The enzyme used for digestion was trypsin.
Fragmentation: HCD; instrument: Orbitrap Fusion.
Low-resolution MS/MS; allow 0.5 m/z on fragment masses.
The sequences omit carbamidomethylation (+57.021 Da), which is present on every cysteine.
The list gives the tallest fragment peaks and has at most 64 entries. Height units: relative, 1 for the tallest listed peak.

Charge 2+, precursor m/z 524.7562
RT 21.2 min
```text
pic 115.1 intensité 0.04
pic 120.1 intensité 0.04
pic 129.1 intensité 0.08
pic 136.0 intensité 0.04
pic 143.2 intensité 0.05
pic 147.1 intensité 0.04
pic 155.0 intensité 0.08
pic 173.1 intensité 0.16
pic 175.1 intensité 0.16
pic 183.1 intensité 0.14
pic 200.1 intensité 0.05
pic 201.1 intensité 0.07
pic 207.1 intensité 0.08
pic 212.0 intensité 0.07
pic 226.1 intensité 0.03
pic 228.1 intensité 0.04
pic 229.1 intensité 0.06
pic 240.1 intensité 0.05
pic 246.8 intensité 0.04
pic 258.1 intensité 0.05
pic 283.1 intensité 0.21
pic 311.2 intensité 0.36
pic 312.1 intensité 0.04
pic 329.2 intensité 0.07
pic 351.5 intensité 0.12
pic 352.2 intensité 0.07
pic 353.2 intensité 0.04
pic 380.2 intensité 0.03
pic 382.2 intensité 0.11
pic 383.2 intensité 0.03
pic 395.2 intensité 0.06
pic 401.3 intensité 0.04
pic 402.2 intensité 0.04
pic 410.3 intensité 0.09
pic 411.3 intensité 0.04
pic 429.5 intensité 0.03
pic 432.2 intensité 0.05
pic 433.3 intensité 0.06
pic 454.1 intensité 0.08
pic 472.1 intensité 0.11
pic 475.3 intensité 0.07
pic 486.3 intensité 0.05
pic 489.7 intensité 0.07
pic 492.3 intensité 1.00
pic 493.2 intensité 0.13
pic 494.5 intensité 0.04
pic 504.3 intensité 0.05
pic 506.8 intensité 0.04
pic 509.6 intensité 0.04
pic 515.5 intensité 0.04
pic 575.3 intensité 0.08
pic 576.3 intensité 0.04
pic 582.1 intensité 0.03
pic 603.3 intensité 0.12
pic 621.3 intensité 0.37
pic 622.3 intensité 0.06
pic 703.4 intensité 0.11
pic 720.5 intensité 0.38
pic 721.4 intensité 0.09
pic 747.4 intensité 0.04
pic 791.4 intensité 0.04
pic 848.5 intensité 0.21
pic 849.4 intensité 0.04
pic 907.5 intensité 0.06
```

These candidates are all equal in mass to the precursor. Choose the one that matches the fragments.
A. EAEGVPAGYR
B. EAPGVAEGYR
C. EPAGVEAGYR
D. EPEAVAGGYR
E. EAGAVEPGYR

The answer is EAGAVEPGYR, option E. Matches (b and y ions) = 5 for A, 5 for B, 4 for C, 5 for D and 11 for E.

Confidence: 99%
Assignments: {"y4": 492.3, "y6": 720.5, "y5": 621.3, "b4-H2O or y5 2+": 311.2, "y8": 848.5, "y1": 175.1, "a2": 173.1, "b2-H2O": 183.1, "y4 isotope": 493.2, "y5-H2O": 603.3, "y6-NH3": 703.4, "b5-H2O": 410.3, "y6 isotope": 721.4, "y4-NH3": 475.3, "b2": 201.1, "b4": 329.2, "y5 isotope": 622.3, "y3": 395.2, "b3": 258.1, "b3-H2O": 240.1, "imm. Y": 136.0, "y7": 791.4, "y8 isotope": 849.4}